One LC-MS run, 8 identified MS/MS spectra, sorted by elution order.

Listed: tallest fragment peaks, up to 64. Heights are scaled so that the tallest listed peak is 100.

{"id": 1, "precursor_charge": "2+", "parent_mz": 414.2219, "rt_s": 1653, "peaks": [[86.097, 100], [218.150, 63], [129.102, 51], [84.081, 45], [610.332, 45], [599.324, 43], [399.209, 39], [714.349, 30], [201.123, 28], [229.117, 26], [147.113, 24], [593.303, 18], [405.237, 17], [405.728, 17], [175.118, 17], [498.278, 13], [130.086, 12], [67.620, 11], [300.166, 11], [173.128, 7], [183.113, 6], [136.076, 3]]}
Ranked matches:
- LDTVSHR (near certain)
Molecular formula: C34H58N12O12 | Error: -0.6 ppm | Source protein: DNA-binding response regulator (gltR-II, Q88P41)
Peak identities:
175.118	y1
399.209	y3
498.278	y4
599.324	y5
300.166	y5^2+
714.349	y6
229.117	b2
201.123	a2
86.097	L/I immonium

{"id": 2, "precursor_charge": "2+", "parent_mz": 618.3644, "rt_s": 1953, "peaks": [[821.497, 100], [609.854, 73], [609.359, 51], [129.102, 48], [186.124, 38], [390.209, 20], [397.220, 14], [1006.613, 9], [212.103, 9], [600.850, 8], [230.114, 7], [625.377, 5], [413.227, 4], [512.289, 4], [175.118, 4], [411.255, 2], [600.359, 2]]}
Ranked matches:
- QTGKPVIVHTR (near certain)
Molecular formula: C54H94N18O15 | Error: -0.3 ppm | Source protein: tRNA D-aminoacylase (ycfH, Q88LG6)
Peak identities:
175.118	y1
413.227	y3
625.377	y5
821.497	y7
411.255	y7^2+
1006.613	y9
230.114	b2
512.289	b5
212.103	b2-H2O
397.220	b4-H2O
609.359	precursor-H2O^2+
609.854	precursor-NH3^2+
186.124	internal-GK

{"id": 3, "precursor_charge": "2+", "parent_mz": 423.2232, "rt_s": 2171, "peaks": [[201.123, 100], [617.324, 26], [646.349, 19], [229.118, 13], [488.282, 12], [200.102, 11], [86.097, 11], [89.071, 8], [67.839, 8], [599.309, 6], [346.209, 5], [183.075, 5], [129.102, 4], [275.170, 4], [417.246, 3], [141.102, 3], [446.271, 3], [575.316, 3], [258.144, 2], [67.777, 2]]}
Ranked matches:
- DIEAAAQK (near certain)
Molecular formula: C35H60N10O14 | Error: +3.3 ppm | Source protein: Leucine--tRNA ligase (leuS, Q88DN1)
Peak identities:
275.170	y2
346.209	y3
417.246	y4
488.282	y5
617.324	y6
229.118	b2
129.102	y1-H2O
258.144	y2-NH3
599.309	y6-H2O
201.123	a2
200.102	internal-AQ
86.097	L/I immonium

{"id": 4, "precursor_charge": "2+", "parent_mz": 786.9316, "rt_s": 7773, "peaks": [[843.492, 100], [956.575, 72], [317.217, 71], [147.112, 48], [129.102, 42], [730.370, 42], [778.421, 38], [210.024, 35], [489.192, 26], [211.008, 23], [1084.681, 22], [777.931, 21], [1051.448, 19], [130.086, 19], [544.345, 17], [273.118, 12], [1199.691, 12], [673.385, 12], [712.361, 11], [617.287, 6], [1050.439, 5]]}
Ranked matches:
- TGNTDKLGLENIGIK (near certain)
Molecular formula: C67H117N19O24 | Error: -2.1 ppm | Source protein: Soluble pyridine nucleotide transhydrogenase (sthA, Q88KY8)
Peak identities:
147.112	y1
317.217	y3
544.345	y5
673.385	y6
843.492	y8
956.575	y9
1199.691	y11
273.118	b3
489.192	b5
617.287	b6
730.370	b7
129.102	y1-H2O
130.086	y1-NH3
712.361	b7-H2O
777.931	precursor-H2O^2+
778.421	precursor-NH3^2+

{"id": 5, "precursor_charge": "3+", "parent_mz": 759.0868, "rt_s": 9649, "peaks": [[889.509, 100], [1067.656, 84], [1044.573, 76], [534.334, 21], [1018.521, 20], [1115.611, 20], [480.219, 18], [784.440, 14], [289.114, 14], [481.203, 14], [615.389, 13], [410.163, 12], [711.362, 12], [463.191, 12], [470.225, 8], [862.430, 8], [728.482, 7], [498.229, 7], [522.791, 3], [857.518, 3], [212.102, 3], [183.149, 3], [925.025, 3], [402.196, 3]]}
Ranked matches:
- GTGPNAPISGDLQPLEIGKGVVR (very likely)
Molecular formula: C99H167N29O32 | Error: +2.4 ppm | Source protein: 1-deoxy-D-xylulose-5-phosphate synthase (dxs, Q88QG7)
Peak identities:
615.389	y6
728.482	y7
857.518	y8
1067.656	y10
534.334	y10^2+
784.440	y15^2+
889.509	y17^2+
925.025	y18^2+
498.229	b6
410.163	b5-NH3
480.219	b6-H2O
481.203	b6-NH3
212.102	internal-PN
470.225	internal-PISGD

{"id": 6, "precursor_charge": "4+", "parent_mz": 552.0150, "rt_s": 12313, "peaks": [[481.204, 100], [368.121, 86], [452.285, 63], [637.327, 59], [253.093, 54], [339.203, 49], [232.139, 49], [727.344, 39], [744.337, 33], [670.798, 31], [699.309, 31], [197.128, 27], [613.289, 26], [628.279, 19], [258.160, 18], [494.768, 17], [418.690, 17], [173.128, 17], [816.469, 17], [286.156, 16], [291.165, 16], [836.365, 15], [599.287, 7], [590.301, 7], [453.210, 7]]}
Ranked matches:
- QLEFSLFDFELHASHGDGR (very likely)
Molecular formula: C99H141N27O31 | Error: +1.0 ppm | Source protein: oligopeptidase A (prlC, Q88RN3)
Peak identities:
232.139	y2
628.279	y6
699.309	y7
836.365	y8
418.690	y8^2+
613.289	y11^2+
670.798	y12^2+
744.337	y13^2+

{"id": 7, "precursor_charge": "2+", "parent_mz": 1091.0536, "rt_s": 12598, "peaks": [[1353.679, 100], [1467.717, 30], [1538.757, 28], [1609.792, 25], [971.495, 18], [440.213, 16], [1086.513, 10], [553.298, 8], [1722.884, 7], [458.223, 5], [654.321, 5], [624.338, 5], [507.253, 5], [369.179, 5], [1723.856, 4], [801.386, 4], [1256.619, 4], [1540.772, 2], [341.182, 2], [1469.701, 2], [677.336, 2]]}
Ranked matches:
- ETGVALAANPGIDGLFFTGSSR as its M+1 isotope (very likely)
Molecular formula: C96H150N26O32
Peak identities:
507.253	y5
654.321	y6
801.386	y7
971.495	y9
1086.513	y10
1256.619	y12
1353.679	y13
677.336	y13^2+
1467.717	y14
1538.757	y15
1609.792	y16
1722.884	y17
458.223	b5
369.179	b4-H2O
440.213	b5-H2O
553.298	b6-H2O
624.338	b7-H2O

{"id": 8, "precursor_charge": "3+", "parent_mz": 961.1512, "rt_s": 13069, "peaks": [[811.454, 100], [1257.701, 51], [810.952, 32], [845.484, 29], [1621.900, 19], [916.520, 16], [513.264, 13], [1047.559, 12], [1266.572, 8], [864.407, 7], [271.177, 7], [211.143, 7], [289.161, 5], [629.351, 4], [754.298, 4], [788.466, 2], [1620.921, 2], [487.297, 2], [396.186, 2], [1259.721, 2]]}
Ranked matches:
- AGLGDVPDSYYQLSSAPLMAGTTVVVGGR (very likely)
Molecular formula: C126H201N33O42S | Error: -0.3 ppm | Source protein: Quinate dehydrogenase (Quinone) (quiA, Q88GZ6)
Peak identities:
289.161	y3
487.297	y5
788.466	y8
845.484	y9
916.520	y10
1047.559	y11
1257.701	y13
629.351	y13^2+
513.264	b6
1266.572	b12
396.186	b5-H2O
211.143	internal-PL
754.298	internal-PDSYYQ

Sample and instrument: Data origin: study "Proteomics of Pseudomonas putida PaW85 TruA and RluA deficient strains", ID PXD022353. The analysed material came from Pseudomonas putida KT2440. Sample details: strain: PaW85 (KT2440 isogenic); material: whole cells; genotype: truA deletion; medium: M9 glucose + casamino acids; time: mid-log phase. Proteins were digested with trypsin. Instrument: LTQ Orbitrap XL.